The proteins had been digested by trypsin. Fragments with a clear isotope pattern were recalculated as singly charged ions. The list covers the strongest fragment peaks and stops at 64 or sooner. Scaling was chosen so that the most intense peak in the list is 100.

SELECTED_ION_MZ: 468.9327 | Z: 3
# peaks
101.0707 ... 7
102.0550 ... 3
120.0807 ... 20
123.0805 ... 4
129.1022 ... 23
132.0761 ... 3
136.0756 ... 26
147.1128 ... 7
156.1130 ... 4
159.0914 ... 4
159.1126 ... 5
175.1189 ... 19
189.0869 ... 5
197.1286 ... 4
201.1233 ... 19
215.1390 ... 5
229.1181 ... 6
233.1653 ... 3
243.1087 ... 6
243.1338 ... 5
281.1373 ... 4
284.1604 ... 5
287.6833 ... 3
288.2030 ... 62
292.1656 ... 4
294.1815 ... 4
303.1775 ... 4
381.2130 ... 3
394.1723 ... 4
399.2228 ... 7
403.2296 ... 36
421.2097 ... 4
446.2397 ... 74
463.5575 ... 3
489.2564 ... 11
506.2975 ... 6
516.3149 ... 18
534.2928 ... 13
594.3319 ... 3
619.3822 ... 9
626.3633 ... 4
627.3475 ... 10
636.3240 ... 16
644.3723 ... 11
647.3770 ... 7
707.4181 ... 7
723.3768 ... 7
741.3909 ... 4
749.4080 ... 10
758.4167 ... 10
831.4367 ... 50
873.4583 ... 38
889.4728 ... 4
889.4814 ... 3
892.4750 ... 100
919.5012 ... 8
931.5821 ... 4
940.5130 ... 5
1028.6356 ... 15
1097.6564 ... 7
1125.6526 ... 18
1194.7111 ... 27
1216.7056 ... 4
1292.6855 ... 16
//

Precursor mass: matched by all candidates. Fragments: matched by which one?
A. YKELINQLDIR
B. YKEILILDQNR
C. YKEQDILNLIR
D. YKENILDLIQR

Candidate A. Count the b and y ions that match: 12 for A, 6 for B, 4 for C and 6 for D.

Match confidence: almost certain
Interpreted peaks: [(101.0707, "imm Q"), (102.0550, "imm E"), (136.0756, "imm Y"), (175.1189, "y1"), (288.2030, "y2"), (292.1656, "b2"), (381.2130, "b6^2+"), (403.2296, "y3"), (421.2097, "b3"), (506.2975, "a4"), (516.3149, "y4"), (534.2928, "b4"), (619.3822, "a5"), (626.3633, "y5-H2O"), (627.3475, "y5-NH3"), (644.3723, "y5"), (647.3770, "b5"), (741.3909, "y6-NH3"), (758.4167, "y6"), (889.4814, "b7")]